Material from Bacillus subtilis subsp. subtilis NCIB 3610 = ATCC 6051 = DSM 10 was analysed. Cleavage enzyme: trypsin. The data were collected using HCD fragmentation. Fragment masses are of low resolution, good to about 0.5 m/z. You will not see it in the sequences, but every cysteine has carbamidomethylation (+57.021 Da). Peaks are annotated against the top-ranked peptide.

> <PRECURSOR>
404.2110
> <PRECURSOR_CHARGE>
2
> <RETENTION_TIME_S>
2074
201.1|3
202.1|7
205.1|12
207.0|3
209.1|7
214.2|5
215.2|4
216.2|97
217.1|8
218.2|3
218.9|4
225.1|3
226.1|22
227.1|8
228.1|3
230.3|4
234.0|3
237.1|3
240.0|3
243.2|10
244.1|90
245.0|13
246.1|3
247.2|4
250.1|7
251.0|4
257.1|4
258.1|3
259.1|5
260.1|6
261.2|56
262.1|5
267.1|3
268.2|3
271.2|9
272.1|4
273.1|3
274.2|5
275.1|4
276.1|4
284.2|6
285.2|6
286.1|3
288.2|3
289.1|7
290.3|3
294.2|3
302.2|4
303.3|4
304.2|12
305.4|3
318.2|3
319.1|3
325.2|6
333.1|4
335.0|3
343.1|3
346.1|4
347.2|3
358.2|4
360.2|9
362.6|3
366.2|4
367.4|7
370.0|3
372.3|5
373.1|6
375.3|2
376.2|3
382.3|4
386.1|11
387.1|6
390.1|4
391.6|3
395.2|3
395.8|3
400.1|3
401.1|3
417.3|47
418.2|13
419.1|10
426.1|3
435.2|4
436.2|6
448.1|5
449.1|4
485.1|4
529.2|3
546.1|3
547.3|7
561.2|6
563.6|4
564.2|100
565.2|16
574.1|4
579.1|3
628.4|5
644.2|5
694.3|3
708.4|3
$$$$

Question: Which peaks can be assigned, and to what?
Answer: 216.2 [a2]; 226.1 [b2-H2O]; 243.2 [y2-H2O]; 244.1 [b2]; 261.2 [y2]; 360.2 [y3]; 373.1 [b3-H2O]; 417.3 [y4]; 418.2 [y4 isotope]; 564.2 [y5]; 565.2 [y5 isotope]; 644.2 [b6-NH3]

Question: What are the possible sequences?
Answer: GWFGVNK
Certainty: 95%

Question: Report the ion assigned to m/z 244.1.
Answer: What appears at m/z 244.1 is b2, namely the first 2 residues (GW), charge 1+.